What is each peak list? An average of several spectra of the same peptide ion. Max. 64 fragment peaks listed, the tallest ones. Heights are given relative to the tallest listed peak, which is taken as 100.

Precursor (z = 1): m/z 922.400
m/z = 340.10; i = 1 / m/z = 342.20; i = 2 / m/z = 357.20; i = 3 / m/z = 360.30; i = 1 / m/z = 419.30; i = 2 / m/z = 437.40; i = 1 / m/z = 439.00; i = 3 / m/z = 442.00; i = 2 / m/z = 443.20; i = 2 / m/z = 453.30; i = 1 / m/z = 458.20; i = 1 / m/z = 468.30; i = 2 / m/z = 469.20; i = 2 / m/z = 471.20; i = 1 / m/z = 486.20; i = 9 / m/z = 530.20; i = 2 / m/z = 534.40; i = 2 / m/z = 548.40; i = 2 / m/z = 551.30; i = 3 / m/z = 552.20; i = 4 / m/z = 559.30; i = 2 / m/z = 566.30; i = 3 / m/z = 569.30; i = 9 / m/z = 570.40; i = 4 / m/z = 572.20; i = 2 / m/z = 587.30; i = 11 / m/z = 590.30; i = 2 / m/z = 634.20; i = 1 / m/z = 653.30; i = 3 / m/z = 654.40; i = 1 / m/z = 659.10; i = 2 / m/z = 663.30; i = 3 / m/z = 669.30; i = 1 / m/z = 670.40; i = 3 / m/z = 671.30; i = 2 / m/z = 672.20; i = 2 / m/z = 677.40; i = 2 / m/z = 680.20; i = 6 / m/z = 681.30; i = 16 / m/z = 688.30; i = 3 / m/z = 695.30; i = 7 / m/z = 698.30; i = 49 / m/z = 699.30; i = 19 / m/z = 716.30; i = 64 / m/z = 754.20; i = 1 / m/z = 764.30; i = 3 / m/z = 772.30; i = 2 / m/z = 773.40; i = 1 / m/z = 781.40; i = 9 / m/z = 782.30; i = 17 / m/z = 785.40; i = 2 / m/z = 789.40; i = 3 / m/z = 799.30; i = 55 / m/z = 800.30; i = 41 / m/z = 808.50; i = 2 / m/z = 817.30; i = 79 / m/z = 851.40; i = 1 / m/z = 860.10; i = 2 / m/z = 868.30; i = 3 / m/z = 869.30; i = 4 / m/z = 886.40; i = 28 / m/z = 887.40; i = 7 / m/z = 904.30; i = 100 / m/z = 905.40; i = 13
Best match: NLEETETS (99%)
PTMs: none; Elemental formula: C36H59N9O19; Monoisotopic mass: 921.3927 Da; Intensity explained: 64%; Bonds covered: 6 of 7; Order taken from the database: N1-L2
Fragment matches: b4 (486.20) | y5 (566.30) | b5-H2O (569.30) | b5-H2O iso1 (570.40) | b5 (587.30) | y6 (695.30) | b6-H2O (698.30) | b6-H2O iso1 (699.30) | b6 (716.30) | b7-H2O (799.30) | b7 (817.30) | parent-H2O (904.30)

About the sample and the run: The biological material was derived from Gallus gallus. Precursors were fragmented using CID. Low-resolution MS/MS; allow 0.5 m/z on fragment masses.